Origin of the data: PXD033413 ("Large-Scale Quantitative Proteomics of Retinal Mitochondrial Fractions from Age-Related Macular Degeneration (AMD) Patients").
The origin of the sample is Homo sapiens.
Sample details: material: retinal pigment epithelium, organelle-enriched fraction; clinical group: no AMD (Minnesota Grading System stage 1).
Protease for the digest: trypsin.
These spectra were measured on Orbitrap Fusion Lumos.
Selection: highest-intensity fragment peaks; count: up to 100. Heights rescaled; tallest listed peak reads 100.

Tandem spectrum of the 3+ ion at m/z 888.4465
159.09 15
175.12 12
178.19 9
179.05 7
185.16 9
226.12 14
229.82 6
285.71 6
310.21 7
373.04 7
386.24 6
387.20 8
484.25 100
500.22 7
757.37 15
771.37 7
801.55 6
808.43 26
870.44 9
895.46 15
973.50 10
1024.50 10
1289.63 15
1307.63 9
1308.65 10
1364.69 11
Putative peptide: VINATEELIAGSTGPWESPQVPPDR
Confidence in the match: 90%
Lower-ranked matches: -
Modifications: none | Precursor mass error: -2.3 ppm | Share of listed intensity explained: 69% | Backbone bonds with an ion: 8 of 24 | Protein: Rab effector MyRIP (MYRIP, Q8NFW9) | Protein positions: 652-676
Marked peaks:
m/z 159.09: immonium W
m/z 175.12: y1
m/z 185.16: a2
m/z 226.12: internal-PQ
m/z 387.20: y3
m/z 484.25: y4
m/z 757.37: b7
m/z 808.43: y7
m/z 895.46: y8
m/z 1024.50: y9
m/z 1289.63: y11-H2O
m/z 1307.63: y11